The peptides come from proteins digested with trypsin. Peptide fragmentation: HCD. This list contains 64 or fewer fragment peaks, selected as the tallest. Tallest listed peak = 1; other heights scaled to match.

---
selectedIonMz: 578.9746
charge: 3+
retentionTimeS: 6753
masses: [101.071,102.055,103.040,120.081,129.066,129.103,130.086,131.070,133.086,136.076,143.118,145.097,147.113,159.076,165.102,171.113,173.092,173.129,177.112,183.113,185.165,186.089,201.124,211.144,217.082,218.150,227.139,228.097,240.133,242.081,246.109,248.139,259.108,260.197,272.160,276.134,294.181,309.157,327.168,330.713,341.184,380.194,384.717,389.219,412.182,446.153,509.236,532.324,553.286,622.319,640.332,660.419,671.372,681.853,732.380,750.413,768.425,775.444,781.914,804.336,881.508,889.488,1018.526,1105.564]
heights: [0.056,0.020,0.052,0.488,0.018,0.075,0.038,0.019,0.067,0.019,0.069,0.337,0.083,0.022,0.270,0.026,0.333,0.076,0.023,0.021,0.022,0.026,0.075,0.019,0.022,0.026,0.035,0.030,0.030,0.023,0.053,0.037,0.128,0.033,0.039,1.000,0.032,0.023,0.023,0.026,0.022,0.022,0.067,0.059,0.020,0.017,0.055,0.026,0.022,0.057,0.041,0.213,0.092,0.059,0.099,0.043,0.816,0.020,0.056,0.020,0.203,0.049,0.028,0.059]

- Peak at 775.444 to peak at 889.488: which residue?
  The distance between the peaks is 114.044, which fits the residue mass of asparagine (N), 114.043.

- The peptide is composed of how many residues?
  Residues: 16.

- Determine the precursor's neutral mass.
  Neutral mass: 1733.902 Da; formula: (m/z − 1.00728) × 3.

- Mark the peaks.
  y1 +K at 147.113; y2 +F at 294.181; y5 +PLR at 660.419; y5++ at 330.713; y6 +D at 775.444; y7 +N at 889.488; y8 +E at 1018.526; y9 +S at 1105.564; y9++ at 553.286; y12++ +GSL at 681.853; y13++ +T at 732.380; y14++ +V at 781.914; b2 +TA at 173.092; b3 +V at 272.160; y1-H2O at 129.103; y1-NH3 at 130.086; a2 at 145.097; int. TGS-H2O at 228.097; int. TGS at 246.109; int. SEND at 446.153; Imm-E at 102.055; Imm-F at 120.081

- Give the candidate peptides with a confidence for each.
  TAVTGSLSENDPLRFK
Certainty: 99%

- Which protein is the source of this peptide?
  Neuroguidin (NGDN, Q8NEJ9), residues 116 to 131.

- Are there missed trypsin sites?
  missed=1; after R14.